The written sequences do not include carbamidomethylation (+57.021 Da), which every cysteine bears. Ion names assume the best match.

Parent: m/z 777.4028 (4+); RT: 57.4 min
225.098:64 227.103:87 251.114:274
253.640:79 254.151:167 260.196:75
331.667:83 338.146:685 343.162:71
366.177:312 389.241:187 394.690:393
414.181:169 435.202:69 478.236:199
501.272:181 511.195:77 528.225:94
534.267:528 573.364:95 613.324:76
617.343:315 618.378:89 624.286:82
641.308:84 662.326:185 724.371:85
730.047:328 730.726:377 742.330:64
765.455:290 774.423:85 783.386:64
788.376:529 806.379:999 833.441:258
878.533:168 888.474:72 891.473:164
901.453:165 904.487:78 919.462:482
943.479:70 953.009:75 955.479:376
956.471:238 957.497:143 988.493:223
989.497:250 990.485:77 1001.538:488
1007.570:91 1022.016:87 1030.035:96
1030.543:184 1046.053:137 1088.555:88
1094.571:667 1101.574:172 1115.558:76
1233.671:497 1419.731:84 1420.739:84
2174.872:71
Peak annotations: b(8) (806.38); b(3) (338.15); y(19)(2+) (1094.57); b(8)-18 (788.38); b(5) (534.27); y(10) (1233.67); b(9) (919.46); b(8)-18(2+) (394.69); y(19)(3+) (730.05); y(10)(2+) (617.34); b(7)-18(2+) (366.18); y(6) (765.46); b(2) (251.11); y(3) (389.24); b(6) (662.33); int. PGMQ (414.18); y(7) (878.53); b(9)-18 (901.45); y(24)(3+) (891.47); y(18)(2+) (1046.05); int. PGMQN (528.23); y(8) (1007.57); y(5) (618.38); int. PE (227.10); y(13)(2+) (774.42); y(12) isotope (1420.74); int. PGMQNL (641.31); y(12) (1419.73); b(6)(2+) (331.67); b(4) (435.20); int. HS (225.10)
Rank 1: (+42.01)-AHSPVQSGLPGMQNLKADPEELFTKLEK (high, 99%)
Mods: acetylation on the N-terminus
Molecular formula: C137H220N36O44S
Share of listed intensity explained: 64%
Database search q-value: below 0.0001
Protein: Serine/threonine-protein kinase 24 (Stk24, Q99KH8)
Species: Mus musculus
Precursor neutral mass: 3105.582 Da
Order taken from the database: A1-H2, S7-G8, G11-L15, A17-D18, P19-E20, T24-K25, L26-K28

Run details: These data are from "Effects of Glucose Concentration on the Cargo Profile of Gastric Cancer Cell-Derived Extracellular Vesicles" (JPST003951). In terms of species, the sample is from Mus musculus. The sample: strain: GAN-KP gastric cancer cells; material: extracellular vesicles from conditioned medium. The proteins had been digested by trypsin. The mass spectrometer was Q Exactive.